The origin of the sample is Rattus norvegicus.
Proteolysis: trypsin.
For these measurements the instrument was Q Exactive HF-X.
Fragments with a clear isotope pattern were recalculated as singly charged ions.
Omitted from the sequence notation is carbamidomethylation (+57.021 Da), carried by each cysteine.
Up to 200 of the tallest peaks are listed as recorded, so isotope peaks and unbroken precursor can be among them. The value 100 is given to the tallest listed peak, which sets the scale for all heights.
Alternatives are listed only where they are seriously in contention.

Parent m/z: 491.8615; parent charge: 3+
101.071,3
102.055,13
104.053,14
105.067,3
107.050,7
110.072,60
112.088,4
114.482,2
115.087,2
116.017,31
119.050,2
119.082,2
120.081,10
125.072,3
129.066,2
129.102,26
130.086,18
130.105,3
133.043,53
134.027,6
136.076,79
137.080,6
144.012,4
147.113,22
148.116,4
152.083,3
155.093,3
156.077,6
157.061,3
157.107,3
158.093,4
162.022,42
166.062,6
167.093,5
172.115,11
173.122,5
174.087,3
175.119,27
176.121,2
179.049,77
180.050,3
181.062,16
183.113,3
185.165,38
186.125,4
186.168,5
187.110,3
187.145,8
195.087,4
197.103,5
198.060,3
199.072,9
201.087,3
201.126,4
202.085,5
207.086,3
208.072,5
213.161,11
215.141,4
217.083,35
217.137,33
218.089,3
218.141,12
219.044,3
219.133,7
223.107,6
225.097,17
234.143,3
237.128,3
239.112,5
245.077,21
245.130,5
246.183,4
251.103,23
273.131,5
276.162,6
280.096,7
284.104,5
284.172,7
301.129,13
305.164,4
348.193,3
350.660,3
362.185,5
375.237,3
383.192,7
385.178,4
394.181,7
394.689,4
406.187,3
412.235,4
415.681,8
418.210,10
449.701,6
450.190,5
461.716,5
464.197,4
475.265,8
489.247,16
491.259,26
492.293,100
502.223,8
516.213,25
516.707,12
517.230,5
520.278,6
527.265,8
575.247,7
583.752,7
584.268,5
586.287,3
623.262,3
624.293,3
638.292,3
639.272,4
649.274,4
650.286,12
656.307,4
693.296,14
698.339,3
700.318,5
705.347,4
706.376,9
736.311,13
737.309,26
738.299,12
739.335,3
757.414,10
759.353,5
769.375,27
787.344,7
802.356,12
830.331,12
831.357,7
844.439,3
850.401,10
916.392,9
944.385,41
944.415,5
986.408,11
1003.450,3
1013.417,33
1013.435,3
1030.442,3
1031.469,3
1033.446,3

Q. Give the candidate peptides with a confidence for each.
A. DEYERHNSYTC
Estimated probability: 0.99

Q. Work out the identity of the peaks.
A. 179.049 is y1+; 280.096 is y2+; 245.077 is b2+; 944.385 is b7+; 516.213 is b8++; 1013.417 is b8-H2O+; 217.083 is a2+; 916.392 is a7+; 102.055 is imm(E); 110.072 is imm(H); 112.088 is imm(R-NH3); 133.043 is imm(C(cam)); 136.076 is imm(Y); 137.080 is imm(Y) iso1; 180.050 is y1+ iso1